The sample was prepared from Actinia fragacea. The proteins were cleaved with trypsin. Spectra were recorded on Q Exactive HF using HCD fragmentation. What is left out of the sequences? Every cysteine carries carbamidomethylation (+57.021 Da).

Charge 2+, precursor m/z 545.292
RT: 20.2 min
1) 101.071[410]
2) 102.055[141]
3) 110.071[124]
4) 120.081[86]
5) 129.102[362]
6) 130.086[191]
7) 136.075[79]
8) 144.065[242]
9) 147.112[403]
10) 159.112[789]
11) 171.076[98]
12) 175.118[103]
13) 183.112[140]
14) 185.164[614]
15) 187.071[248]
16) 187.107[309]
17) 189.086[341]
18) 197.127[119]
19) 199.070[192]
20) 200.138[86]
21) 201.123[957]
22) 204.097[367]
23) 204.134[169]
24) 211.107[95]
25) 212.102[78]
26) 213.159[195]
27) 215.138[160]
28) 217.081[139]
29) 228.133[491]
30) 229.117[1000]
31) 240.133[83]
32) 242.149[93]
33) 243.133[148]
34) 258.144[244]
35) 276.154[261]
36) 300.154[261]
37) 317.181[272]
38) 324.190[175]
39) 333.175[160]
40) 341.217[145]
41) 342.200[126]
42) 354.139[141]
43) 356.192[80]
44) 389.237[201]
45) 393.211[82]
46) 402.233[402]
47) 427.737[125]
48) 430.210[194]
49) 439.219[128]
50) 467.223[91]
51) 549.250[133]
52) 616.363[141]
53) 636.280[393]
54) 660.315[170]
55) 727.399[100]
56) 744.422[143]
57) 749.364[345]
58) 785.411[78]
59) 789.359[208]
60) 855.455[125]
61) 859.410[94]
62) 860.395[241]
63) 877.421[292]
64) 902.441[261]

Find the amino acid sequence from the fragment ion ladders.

For precursor m/z 545.292 and charge 2+: neutral mass 1088.569 Da.

Start at 19.018 (water plus a proton) and follow the y series from the C-terminus:
y1 147.112: +128.094 = K
y2 276.154: +129.042 = E
y3 333.175: +57.021 = G
y5 549.250: +216.075 = a gap consistent with D + T, or E + S
y6 636.280: +87.030 = S
y7 749.364: +113.084 = L/I
y8 877.421: +128.057 = Q
What remains between the final y ion and the whole peptide (MH+)? 212.16 = a gap consistent with L/I + V

b series, N-terminal end first, starting from the mass of a proton (1.007):
b2 213.159: +212.152 = a gap consistent with L/I + V
b3 341.217: +128.058 = Q

Sequence with mass gaps: [gap 212.152]QLS[gap 216.075]GEK. Each L may be isoleucine.

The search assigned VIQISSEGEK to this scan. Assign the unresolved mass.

- VI: calculated 212.152, observed 212.152
- SE: calculated 216.075, observed 216.075
Peptide mass: 1088.571 Da (calculated).

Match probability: 99%
Peaks accounted for: 101.071 [Imm-Q]; 102.055 [Imm-E]; 129.102 [y1-H2O]; 130.086 [y1-NH3]; 147.112 [y1]; 185.164 [a2]; 213.159 [b2]; 258.144 [y2-H2O]; 276.154 [y2]; 324.190 [b3-NH3]; 333.175 [y3]; 341.217 [b3]; 430.210 [y8-H2O(2+)]; 439.219 [y8(2+)]; 549.250 [y5]; 636.280 [y6]; 749.364 [y7]; 859.410 [y8-H2O]; 860.395 [y8-NH3]; 877.421 [y8]